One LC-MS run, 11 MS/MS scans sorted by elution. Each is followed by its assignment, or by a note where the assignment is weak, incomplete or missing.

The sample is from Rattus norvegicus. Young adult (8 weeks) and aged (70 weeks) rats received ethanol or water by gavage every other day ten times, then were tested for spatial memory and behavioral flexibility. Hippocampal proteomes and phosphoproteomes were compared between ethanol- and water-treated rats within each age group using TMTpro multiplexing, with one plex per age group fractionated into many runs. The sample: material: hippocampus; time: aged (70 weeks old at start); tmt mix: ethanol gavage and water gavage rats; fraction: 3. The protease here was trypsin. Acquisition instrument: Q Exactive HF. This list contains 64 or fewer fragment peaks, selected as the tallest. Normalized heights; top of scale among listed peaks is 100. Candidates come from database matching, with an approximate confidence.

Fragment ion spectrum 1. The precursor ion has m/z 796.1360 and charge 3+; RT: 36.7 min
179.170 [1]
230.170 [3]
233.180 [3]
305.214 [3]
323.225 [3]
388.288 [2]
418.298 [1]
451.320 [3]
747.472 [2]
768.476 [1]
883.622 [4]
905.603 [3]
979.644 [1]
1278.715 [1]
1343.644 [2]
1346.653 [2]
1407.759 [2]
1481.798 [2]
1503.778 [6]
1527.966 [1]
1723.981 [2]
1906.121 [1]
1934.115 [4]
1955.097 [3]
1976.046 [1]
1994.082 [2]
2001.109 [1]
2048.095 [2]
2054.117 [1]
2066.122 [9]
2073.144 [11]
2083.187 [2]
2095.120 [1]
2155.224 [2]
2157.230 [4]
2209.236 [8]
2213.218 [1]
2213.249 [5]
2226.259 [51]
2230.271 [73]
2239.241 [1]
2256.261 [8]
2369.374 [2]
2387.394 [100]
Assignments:
mz,ion
451.320,y1
883.622,y2
1278.715,y5
1407.759,y6
418.298,b1
979.644,b3
1503.778,b7
305.214,whole tag
Top hit: (+304.21)-LK(+304.21)EEEEDK(+304.21)K(+304.21) and a sodium ion in place of a proton (+21.982 Da), position not fixed by the fragments (confidence 40%); or anything else (confidence 60%)

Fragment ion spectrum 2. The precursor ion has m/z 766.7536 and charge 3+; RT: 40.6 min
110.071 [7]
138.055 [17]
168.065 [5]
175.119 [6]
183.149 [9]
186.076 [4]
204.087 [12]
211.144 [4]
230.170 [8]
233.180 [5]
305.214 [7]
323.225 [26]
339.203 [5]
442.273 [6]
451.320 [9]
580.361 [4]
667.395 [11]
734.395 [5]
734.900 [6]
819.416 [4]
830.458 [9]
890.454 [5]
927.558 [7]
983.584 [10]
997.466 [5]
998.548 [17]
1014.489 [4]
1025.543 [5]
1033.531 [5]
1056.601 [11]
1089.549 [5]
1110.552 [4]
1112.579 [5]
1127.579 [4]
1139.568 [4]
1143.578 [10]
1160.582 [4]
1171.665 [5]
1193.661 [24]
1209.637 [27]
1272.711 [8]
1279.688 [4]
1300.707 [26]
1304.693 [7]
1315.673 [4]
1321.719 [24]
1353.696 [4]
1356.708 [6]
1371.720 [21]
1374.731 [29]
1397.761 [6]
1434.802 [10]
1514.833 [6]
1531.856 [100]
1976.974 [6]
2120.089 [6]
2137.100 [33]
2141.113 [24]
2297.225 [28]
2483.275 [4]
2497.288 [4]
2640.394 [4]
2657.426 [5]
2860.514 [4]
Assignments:
mz,ion
451.320,y1
580.361,y2
667.395,y3
830.458,y4
998.548,y6
1315.673,y9
983.584,b3
1171.665,b5
1300.707,b6
1397.761,b7
734.900,b8++
1272.711,a6
305.214,whole tag
Top hit: (+304.21)-K(+304.21)MDSTEPAYSEK(+304.21) (confidence 99%)
PTMs: a TMTpro tag on the N-terminus, a TMTpro tag on K1 and a TMTpro tag on K12
Elemental formula: C82[13C]21H167N17[15N]6O32S
Bond coverage: 8 of 11

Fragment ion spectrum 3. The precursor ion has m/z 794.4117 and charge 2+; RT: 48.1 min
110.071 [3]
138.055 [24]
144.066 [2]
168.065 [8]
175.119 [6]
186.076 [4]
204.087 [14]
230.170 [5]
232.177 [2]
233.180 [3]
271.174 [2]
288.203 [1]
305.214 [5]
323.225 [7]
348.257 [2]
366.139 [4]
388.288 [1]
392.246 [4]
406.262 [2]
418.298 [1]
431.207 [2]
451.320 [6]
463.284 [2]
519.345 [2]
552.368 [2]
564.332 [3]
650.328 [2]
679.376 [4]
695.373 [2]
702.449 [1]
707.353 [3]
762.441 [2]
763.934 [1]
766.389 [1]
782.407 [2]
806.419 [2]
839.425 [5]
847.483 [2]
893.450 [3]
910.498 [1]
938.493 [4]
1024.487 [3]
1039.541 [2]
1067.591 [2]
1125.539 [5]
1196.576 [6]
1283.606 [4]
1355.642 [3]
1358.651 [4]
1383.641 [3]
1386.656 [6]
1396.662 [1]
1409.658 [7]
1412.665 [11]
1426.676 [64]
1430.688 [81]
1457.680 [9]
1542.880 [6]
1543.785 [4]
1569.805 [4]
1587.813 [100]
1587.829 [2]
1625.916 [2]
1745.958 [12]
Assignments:
mz,ion
175.119,y1
288.203,y2
650.328,y5
806.419,y7
893.450,y8
1024.487,y9
1125.539,y10
1196.576,y11
392.246,b1
463.284,b2
564.332,b3
695.373,b4
782.407,b5
839.425,b6
938.493,b7
1039.541,b8
271.174,y2-NH3
431.207,y3-NH3
910.498,a7
1587.813,precursor
305.214,whole tag
Top hit: (+304.21)-SATMSGVTTC(+57.02)LR (confidence 90%)
PTMs: a TMTpro tag on the N-terminus and carbamidomethylation on C10
Elemental formula: C58[13C]7H115N17[15N]2O22S2
Bond coverage: 10 of 11

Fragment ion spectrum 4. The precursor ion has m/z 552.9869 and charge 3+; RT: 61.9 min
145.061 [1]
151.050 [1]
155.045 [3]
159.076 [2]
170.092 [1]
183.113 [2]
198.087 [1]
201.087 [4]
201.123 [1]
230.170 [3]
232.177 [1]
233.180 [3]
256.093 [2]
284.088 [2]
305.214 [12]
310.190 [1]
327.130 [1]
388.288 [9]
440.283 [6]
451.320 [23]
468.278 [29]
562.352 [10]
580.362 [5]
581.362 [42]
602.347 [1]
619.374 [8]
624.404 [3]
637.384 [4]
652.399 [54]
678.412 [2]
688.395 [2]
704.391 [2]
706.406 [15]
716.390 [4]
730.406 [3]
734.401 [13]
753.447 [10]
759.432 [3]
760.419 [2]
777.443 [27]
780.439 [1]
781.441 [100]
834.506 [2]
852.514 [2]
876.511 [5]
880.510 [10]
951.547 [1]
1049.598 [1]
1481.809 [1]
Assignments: no ion series assigned
Top hit: not identified

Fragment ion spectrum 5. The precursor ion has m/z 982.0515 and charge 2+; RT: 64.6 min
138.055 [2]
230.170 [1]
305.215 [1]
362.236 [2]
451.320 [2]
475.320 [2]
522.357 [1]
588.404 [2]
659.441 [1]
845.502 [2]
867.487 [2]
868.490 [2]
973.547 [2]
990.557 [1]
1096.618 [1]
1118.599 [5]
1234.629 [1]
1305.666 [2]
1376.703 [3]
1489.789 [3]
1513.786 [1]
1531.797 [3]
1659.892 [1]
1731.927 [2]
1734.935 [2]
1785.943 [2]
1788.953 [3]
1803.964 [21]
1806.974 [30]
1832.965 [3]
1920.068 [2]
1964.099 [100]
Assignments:
mz,ion
451.320,y1
522.357,y2
1118.599,y8
362.236,b1
475.320,b2
588.404,b3
659.441,b4
845.502,b6
973.547,precursor-NH3++
305.215,whole tag
Top hit: (+304.21)-GILAADESTGSIAK(+304.21), carrying a sodium ion in place of a proton (+21.982 Da) at an undetermined site (confidence 40%); or anything else (confidence 60%)

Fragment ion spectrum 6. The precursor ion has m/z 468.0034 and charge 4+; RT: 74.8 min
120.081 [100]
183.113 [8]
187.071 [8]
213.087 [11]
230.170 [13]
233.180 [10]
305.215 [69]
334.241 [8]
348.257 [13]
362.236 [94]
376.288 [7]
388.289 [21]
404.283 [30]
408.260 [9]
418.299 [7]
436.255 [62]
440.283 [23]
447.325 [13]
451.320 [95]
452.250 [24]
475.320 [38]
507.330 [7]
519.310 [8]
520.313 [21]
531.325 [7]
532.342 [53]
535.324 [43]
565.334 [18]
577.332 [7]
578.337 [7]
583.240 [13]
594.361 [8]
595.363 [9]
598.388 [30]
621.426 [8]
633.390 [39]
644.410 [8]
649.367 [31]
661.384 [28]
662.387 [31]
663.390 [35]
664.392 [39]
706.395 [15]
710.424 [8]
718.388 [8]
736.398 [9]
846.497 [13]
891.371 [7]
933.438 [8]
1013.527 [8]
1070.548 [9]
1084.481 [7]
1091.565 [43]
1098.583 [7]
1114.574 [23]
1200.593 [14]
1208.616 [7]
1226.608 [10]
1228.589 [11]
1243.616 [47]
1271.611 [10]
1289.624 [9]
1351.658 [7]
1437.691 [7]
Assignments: no ion series assigned
Top hit: not identified

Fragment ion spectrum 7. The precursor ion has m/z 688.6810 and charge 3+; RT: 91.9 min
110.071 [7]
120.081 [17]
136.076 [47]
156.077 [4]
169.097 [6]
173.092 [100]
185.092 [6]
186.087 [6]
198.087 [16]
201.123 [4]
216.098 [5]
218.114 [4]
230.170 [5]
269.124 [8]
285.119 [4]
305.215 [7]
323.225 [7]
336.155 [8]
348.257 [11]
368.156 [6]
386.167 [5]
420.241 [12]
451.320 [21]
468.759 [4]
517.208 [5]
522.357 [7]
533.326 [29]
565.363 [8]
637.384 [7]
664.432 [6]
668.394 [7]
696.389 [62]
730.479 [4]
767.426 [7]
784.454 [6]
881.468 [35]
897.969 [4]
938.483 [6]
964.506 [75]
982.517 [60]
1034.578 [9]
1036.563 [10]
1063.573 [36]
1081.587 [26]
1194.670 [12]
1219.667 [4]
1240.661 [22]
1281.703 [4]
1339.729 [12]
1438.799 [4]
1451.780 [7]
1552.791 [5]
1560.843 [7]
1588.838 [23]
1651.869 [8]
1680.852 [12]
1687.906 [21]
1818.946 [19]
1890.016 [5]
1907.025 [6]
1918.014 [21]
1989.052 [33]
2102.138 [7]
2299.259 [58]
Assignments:
mz,ion
173.092,y2
336.155,y3
420.241,b1
533.326,b2
696.389,b3
767.426,b4
881.468,b5
982.517,b6
1081.587,b7
1194.670,b8
1281.703,b9
964.506,b6-H2O
1063.573,b7-H2O
668.394,a3
186.087,internal-AN
198.087,internal-NT-H2O
201.123,internal-TV
216.098,internal-NT
136.076,Imm-Y
305.215,whole tag
Top hit: (+304.21)-DLYANTVLSGGTTMYPG (confidence 99%)
PTMs: a TMTpro tag on the N-terminus
Elemental formula: C85[13C]7H143N19[15N]2O30S
Bond coverage: 11 of 16

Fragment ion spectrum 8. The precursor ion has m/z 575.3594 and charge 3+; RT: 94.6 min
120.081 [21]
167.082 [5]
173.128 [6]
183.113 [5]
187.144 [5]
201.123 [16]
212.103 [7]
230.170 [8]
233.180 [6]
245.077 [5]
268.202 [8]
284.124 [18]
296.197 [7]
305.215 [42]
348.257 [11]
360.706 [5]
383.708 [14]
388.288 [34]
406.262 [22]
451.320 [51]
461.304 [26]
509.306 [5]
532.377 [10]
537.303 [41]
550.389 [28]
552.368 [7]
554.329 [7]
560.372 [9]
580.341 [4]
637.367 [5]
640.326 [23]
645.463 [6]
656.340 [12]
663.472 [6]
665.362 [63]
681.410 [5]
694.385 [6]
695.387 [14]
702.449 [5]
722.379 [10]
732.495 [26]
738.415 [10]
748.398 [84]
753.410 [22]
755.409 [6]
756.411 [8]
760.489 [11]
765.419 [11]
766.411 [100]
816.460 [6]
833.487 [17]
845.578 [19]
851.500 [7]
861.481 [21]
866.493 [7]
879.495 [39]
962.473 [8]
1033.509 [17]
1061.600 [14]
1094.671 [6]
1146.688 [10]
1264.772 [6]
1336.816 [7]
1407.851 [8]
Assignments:
mz,ion
451.320,y1
550.389,y2
663.472,y3
732.495,y4
845.578,y5
406.262,b1
537.303,b2
665.362,b3
766.411,b4
879.495,b5
1061.600,b7
532.377,y2-H2O
645.463,y3-H2O
748.398,b4-H2O
861.481,b5-H2O
509.306,a2
637.367,a3
738.415,a4
851.500,a5
183.113,internal-LS(-18.01)
296.197,internal-LLS(-18.01)
305.215,whole tag
Top hit: (+304.21)-TMQTLLS(-18.01)LVK(+304.21) (confidence 90%)
PTMs: a TMTpro tag on the N-terminus, dehydration on S7 and a TMTpro tag on K10
Elemental formula: C66[13C]14H140N14[15N]4O20S
Bond coverage: 9 of 9

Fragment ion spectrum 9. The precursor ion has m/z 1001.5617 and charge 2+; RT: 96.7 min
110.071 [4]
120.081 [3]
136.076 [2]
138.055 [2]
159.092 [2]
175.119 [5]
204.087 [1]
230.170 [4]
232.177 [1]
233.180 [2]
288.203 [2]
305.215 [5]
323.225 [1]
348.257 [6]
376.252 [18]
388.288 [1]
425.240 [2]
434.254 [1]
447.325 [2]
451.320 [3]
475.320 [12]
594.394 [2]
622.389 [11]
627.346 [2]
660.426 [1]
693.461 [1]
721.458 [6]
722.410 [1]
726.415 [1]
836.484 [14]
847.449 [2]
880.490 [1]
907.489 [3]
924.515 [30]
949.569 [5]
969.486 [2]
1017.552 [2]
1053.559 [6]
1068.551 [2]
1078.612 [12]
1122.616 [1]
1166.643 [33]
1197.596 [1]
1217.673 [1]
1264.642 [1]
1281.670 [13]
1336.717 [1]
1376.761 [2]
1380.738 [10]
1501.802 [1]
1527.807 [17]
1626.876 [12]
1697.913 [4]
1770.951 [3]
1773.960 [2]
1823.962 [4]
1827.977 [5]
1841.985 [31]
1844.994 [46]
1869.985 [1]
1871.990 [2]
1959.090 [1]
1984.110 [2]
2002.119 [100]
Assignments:
mz,ion
175.119,y1
288.203,y2
627.346,y5
726.415,y6
924.515,y8
1053.559,y9
1166.643,y10
1281.670,y11
1380.738,y12
1527.807,y13
1626.876,y14
376.252,b1
475.320,b2
622.389,b3
721.458,b4
836.484,b5
949.569,b6
1078.612,b7
907.489,y8-NH3
1264.642,y11-NH3
348.257,a1
447.325,a2
594.394,a3
693.461,a4
2002.119,precursor
120.081,Imm-F
305.215,whole tag
Top hit: (+304.21)-AVFVDLEPTVID(-18.01)EIR (confidence 50%); or (+304.21)-AVFVDLEPTVIDE(-18.01)IR (confidence 35%)
Too few site-determining ions to place the modification firmly.
Source protein: Tubulin alpha-4A chain (Tuba4a, Q5XIF6)
Protein positions: 65-79

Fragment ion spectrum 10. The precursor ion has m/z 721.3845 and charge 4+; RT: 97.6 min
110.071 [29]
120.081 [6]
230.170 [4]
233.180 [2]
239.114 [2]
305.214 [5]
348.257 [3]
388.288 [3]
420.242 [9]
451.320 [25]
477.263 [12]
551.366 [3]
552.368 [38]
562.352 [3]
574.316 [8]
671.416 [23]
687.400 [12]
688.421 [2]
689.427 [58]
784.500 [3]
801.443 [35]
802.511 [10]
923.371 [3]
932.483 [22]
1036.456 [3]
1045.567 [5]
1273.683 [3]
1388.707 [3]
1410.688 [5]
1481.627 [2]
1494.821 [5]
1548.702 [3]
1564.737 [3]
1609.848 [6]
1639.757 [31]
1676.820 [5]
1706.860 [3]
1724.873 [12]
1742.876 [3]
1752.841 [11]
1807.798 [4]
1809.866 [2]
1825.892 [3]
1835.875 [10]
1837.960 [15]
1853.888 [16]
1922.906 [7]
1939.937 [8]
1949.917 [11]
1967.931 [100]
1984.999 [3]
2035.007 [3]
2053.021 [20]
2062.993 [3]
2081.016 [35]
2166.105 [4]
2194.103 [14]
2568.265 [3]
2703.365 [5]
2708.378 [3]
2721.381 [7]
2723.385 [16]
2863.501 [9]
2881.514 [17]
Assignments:
mz,ion
451.320,y1
552.368,y2
689.427,y3
802.511,y4
1609.848,y12
1724.873,y13
1837.960,y14
420.242,b1
477.263,b2
574.316,b3
687.400,b4
801.443,b5
932.483,b6
1045.567,b7
1273.683,b9
1410.688,b10
1639.757,b13
1752.841,b14
1853.888,b15
1967.931,b16
2081.016,b17
2194.103,b18
671.416,y3-H2O
784.500,y4-H2O
1706.860,y13-H2O
1835.875,b15-H2O
1949.917,b16-H2O
2062.993,b17-H2O
1825.892,a15
1939.937,a16
2053.021,a17
2166.105,a18
239.114,internal-HT
110.071,Imm-H
305.214,whole tag
Top hit: (+304.21)-DGPLNMILDDGGDLTNLIHTK(+304.21) + a sodium ion in place of a proton (+21.982 Da) (site open) (confidence 90%)
Source protein: Adenosylhomocysteinase (Ahcy, P10760)
Protein positions: 122-142

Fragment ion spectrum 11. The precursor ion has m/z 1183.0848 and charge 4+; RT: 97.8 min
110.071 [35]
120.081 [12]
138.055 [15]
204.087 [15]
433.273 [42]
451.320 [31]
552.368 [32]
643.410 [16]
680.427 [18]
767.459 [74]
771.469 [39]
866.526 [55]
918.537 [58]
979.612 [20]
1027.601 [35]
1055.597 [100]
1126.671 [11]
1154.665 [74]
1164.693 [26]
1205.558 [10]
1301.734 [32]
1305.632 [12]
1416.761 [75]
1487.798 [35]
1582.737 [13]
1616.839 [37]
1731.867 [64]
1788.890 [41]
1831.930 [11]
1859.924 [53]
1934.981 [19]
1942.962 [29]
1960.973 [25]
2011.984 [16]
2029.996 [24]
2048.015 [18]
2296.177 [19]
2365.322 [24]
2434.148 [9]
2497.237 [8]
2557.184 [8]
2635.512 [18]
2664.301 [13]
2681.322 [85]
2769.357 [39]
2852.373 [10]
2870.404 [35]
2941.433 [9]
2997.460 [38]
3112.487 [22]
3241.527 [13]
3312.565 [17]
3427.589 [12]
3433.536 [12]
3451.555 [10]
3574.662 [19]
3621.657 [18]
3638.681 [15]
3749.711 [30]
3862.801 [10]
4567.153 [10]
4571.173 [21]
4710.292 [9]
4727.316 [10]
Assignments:
mz,ion
451.320,y1
552.368,y2
680.427,y3
767.459,y4
866.526,y5
979.612,y6
1164.693,y8
1934.981,y15
2296.177,y18
2769.357,y23
2870.404,y24
2941.433,y25
433.273,b1
643.410,b3
771.469,b4
918.537,b5
1055.597,b6
1154.665,b7
1301.734,b8
1416.761,b9
1487.798,b10
1616.839,b11
1731.867,b12
1788.890,b13
1859.924,b14
1960.973,b15
2048.015,b16
2434.148,b20
2852.373,b24
1942.962,b15-H2O
2029.996,b16-H2O
1027.601,a6
1126.671,a7
1831.930,a14
110.071,Imm-H
120.081,Imm-F
Top hit: (+304.21)-QPLQFHVFDAEDGATSPSSDTFLGSTEC(+57.02)TLGQIVSQTK(+304.21) and a sodium ion in place of a proton (+21.982 Da), position not fixed by the fragments (confidence 90%)
Source protein: Copine-6 (Cpne6, A6KH05)
Protein positions: 85-122